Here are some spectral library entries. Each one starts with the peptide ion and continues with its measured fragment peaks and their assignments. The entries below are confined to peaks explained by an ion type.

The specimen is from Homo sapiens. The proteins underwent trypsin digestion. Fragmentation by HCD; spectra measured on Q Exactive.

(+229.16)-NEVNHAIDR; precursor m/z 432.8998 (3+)
-----
158.0921	17% [y1-NH3]
175.1188	100% [y1]
209.1035	7% [internal-HA]
230.1700	98% [whole tag]
252.1083	4% [internal-NH]
273.1189	27% [y2-NH3]
290.1452	6% [y2]
300.1545	4% [internal-AID]
306.1674	8% [y5²⁺]
316.2180	13% [a1]
344.2128	66% [b1]
354.6736	3% [y6-NH3²⁺]
403.2067	4% [b5-H2O²⁺]
403.2307	37% [y3]
403.7014	23% [b5-NH3²⁺]
427.2255	6% [parent-NH3³⁺]
445.2598	23% [a2]
473.2554	87% [b2]
474.2660	81% [y4]
572.3217	31% [b3]
611.3205	10% [y5]
658.3690	20% [a4]
686.3676	49% [b4]
708.3426	46% [y6-NH3]
725.3674	13% [y6]
953.4713	5% [y8]
-----
Estimated probability: 0.99

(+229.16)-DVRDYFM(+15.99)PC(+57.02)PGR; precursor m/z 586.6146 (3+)
-----
120.0810	27% [F immonium]
133.0426	3% [C(cam) immonium]
136.0758	23% [Y immonium]
158.0923	16% [y1-NH3]
175.1188	46% [y1]
230.1700	62% [whole tag]
232.1404	18% [y2]
293.6415	7% [y5²⁺]
300.6859	10% [b3²⁺]
312.1663	29% [y3-NH3]
329.1933	15% [y3]
345.1971	54% [b1]
349.6864	4% [b4-NH3²⁺]
358.2004	28% [b4²⁺]
416.2697	3% [a2]
439.7308	9% [b5²⁺]
444.2645	10% [b2]
489.2227	4% [y4]
513.2659	13% [b6²⁺]
565.2813	100% [parent-CH4SO³⁺]
569.2498	8% [y5-NH3]
698.3657	26% [b4-NH3]
816.3814	9% [y7-CH4SO]
861.4298	18% [b5-NH3]
979.4432	12% [y8-CH4SO]
1008.4981	3% [b6-NH3]
1094.4668	7% [y9-CH4SO]
-----
Estimated probability: 0.99